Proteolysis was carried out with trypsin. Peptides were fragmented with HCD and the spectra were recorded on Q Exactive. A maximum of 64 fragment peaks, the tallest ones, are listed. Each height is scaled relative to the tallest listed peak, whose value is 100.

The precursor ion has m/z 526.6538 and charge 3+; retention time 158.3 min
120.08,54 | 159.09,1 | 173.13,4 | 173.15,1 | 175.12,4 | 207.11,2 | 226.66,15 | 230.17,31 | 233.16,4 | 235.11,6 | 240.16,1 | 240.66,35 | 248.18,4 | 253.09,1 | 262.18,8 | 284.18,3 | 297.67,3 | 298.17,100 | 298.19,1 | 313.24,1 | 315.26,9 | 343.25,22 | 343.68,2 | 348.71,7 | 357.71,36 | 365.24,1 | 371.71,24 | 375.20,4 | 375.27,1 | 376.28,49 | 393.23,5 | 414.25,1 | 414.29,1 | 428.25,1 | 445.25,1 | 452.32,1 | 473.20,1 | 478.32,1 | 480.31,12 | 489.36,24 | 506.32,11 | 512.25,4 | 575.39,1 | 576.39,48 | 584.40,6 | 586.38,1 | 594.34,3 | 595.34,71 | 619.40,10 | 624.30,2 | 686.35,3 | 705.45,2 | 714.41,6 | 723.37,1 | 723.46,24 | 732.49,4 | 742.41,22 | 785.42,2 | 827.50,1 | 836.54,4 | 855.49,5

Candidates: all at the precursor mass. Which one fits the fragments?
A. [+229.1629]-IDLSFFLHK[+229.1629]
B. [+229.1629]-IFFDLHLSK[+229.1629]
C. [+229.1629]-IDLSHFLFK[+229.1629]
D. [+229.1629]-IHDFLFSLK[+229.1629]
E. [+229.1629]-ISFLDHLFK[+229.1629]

Candidate D: [+229.1629]-IHDFLFSLK[+229.1629]. For the b and y ions, the match counts are 2 for A, 3 for B, 2 for C, 14 for D and 2 for E.

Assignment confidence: firm, 99%
Ion assignments:
376.28,y1
489.36,y2
576.39,y3
723.46,y4
836.54,y5
343.25,b1
480.31,b2
240.66,b2²⁺
595.34,b3
298.17,b3²⁺
742.41,b4
371.71,b4²⁺
855.49,b5
428.25,b5²⁺
705.45,y4-H2O
315.26,a1
452.32,a2
714.41,a4
827.50,a5
207.11,internal FS-CO
235.11,internal FS
253.09,internal HD
120.08,F immonium
230.17,cleaved tag